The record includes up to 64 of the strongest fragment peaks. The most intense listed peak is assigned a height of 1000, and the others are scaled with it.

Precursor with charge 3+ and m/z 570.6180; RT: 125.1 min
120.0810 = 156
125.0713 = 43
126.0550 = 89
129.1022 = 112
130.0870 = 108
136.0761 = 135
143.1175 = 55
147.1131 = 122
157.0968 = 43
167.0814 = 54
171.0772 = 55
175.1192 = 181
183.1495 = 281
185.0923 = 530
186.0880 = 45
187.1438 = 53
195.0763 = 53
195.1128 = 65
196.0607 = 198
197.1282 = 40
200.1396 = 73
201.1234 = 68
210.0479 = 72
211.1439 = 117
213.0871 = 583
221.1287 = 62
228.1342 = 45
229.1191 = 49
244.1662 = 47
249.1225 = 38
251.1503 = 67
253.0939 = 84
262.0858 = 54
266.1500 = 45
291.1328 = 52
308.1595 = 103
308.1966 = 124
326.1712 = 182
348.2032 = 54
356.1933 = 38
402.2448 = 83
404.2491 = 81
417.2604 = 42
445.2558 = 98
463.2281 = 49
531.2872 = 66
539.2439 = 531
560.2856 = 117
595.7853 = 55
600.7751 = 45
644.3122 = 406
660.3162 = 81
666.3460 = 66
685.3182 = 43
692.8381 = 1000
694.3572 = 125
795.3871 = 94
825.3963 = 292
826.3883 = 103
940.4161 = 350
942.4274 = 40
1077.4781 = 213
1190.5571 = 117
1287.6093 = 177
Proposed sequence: DPLPPLHDMYENLR
Conf.: secure
Other candidates: none
Modifications: none
Elemental formula: C76H116N20O23S
Mass error: +4.6 ppm
Cleavages seen: 11 of 13
Protein match: PB1 domain-containing protein (hpo-35, Q93726)
Protein positions: 410-423
Protein's organism: Caenorhabditis elegans
Precursor neutral mass: 1708.832 Da
Order taken from the database: D1-P2, N12-L13
Matched peaks: 136.0761 imm. Y, 175.1192 y1, 183.1495 internal PL-CO, 185.0923 a2, 195.0763 b2-H2O, 195.1128 internal PP, 200.1396 internal NL-CO, 211.1439 internal PL, 213.0871 b2, 228.1342 internal NL, 251.1503 internal LH, 253.0939 internal HD, 266.1500 y4 2+, 308.1595 b3-H2O, 308.1966 internal PLP, 326.1712 b3, 348.2032 internal PLH, 402.2448 y3, 445.2558 internal PPLH, 463.2281 internal PLHD, 531.2872 y4, 539.2439 y8 2+, 560.2856 internal PPLHD, 595.7853 y9 2+, 644.3122 y10 2+, 692.8381 y11 2+, 694.3572 y5, 825.3963 y6, 940.4161 y7, 1077.4781 y8, 1190.5571 y9, 1287.6093 y10

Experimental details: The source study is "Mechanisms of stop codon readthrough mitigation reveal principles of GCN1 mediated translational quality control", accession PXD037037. Species listed for the study: Caenorhabditis elegans and Homo sapiens. The digesting enzyme was trypsin. Acquisition details: instrument Q Exactive HF, fragmentation HCD.